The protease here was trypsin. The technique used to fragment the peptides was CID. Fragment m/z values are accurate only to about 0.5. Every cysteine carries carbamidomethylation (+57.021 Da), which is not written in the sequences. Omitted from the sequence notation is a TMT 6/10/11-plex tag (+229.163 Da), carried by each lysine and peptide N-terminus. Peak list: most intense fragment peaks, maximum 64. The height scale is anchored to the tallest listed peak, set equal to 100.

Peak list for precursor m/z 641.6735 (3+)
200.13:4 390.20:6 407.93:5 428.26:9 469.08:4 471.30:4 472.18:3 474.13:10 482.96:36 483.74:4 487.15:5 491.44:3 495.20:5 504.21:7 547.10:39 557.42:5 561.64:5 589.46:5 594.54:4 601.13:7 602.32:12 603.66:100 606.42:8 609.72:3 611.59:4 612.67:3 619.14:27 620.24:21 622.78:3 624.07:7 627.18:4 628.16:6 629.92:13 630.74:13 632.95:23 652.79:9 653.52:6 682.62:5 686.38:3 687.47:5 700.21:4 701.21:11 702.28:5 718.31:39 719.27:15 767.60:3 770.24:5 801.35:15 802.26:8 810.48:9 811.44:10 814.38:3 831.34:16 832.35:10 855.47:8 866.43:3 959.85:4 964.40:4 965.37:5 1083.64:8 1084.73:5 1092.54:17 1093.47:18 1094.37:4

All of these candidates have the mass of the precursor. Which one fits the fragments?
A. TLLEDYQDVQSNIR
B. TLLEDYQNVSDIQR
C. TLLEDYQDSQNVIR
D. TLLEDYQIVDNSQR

Option D: TLLEDYQIVDNSQR. Matched b and y ions stand at 9 for A, 9 for B, 9 for C and 12 for D.

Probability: 99%
Ions assigned:
  390.20 y3
  482.96 b6 2+
  487.15 y4-NH3
  504.21 y4
  547.10 b7 2+
  557.42 b3
  561.64 y9 2+
  603.66 b8 2+
  619.14 y5 or y10 2+
  652.79 b9 2+
  686.38 b4
  700.21 y6-H2O
  701.21 y6-NH3 or b10-H2O 2+
  718.31 y6
  719.27 y6 M+1
  801.35 b5
  802.26 b5 M+1
  831.34 y7
  832.35 y7 M+1
  964.40 b6
  1092.54 b7